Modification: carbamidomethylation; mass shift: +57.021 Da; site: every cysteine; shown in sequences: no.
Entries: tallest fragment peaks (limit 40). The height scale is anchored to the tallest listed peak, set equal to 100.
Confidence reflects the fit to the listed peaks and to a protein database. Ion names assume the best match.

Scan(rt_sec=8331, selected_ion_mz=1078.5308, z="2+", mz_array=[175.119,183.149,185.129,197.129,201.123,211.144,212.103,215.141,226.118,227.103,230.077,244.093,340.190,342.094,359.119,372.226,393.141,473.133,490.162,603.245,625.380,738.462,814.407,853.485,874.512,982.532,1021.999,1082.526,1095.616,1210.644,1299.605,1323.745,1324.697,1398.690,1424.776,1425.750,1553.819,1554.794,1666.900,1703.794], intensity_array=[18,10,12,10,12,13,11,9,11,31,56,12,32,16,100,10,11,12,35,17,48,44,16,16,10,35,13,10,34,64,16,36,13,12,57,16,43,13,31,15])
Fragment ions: y3 372.226, y5 625.380, y6 738.462, y7 853.485, y8 982.532, y9 1095.616, y10 1210.644, y12 1424.776, y13 1553.819, y14 1666.900, b2 230.077, b3 359.119, b4 490.162, b5 603.245, b3-17 342.094, b4-17 473.133, LP-28 internal 183.149, TI-18 internal 197.129, LP internal 211.144, TI internal 215.141, PQ internal 226.118, NE internal 244.093
Likeliest peptide: DNEMLETIDIEDLPRPQK 99%
Theoretical neutral mass: 2155.0467 Da | Precursor error: +0.2 ppm | Explained intensity: 70% | Backbone bonds with an ion: 12 of 17 | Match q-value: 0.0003 | Stretches of unproven order: D1-N2, T7-I8, P14-R15, P16-K18

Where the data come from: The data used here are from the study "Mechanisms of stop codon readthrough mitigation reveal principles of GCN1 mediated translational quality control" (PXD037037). The study's record names Caenorhabditis elegans and Homo sapiens. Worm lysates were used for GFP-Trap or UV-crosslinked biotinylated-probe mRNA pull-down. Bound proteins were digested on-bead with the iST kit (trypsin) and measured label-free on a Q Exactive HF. The digest was prepared with trypsin. Instrument: Q Exactive HF (fragmentation by HCD).